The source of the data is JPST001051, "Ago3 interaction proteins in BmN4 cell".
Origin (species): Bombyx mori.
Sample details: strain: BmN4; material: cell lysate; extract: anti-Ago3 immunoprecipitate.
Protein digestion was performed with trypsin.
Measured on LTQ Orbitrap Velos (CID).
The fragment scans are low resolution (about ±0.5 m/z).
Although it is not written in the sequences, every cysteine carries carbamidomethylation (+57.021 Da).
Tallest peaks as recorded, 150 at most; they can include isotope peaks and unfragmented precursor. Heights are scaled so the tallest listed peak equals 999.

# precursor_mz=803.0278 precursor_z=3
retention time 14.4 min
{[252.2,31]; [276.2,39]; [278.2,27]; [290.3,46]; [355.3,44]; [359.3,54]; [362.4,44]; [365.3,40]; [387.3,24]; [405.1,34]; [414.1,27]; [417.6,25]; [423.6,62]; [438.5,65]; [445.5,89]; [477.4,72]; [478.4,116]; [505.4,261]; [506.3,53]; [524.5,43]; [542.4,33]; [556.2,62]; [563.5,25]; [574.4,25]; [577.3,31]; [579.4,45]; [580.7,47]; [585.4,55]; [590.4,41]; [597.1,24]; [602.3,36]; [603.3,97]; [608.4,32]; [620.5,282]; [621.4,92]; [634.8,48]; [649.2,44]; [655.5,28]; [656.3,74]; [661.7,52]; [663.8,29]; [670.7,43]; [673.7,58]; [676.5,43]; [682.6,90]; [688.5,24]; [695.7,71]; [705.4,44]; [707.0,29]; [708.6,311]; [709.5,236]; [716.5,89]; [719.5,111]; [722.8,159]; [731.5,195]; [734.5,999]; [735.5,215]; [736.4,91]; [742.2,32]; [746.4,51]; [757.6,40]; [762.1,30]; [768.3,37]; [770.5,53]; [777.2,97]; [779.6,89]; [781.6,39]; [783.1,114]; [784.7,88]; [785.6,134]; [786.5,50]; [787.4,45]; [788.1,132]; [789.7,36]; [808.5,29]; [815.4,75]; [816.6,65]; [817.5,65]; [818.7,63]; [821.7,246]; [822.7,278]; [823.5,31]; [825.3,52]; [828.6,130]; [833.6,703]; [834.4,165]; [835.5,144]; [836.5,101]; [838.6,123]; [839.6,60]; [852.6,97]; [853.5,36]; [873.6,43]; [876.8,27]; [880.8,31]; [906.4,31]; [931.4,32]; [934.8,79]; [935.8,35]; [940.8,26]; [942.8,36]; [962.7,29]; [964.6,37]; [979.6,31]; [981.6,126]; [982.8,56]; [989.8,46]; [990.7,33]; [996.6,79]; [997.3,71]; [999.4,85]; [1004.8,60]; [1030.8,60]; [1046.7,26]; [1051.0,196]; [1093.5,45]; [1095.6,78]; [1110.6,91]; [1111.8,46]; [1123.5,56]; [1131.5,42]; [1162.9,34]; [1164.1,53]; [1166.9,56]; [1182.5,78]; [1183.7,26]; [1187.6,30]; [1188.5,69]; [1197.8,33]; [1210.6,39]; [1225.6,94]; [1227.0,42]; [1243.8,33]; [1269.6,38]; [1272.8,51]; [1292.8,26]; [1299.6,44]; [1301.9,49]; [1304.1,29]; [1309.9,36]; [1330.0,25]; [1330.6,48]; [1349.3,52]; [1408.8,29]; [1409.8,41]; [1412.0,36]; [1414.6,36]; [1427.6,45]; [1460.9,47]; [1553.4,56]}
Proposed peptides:
* HNILTEICSNDNYVNDTNDR, 99%
Elemental formula: C97H151N31O39S; Error: +4.5 ppm; Stretches of unproven order: H1-N2, S9-N10, T17-N18, D19-R20
Fragment assignments:
| m/z | ion |
|---|---|
| 252.2 | b2 |
| 290.3 | y2 |
| 365.3 | b3 |
| 478.4 | b4 |
| 505.4 | y4 |
| 506.3 | y4 isotope |
| 579.4 | b5 |
| 603.3 | y5-NH3 |
| 620.5 | y5 |
| 621.4 | y5 isotope |
| 708.6 | b6 |
| 716.5 | y6-H2O |
| 734.5 | y6 |
| 735.5 | y6 isotope |
| 788.1 | b13++ |
| 821.7 | b7 |
| 828.6 | b14-H2O++ |
| 833.6 | y7 |
| 834.4 | y7 isotope |
| 964.6 | b8-NH3 |
| 981.6 | b8 |
| 982.8 | b8 isotope |
| 996.6 | y8 |
| 1110.6 | y9 |
| 1111.8 | y9 isotope |
| 1225.6 | y10 |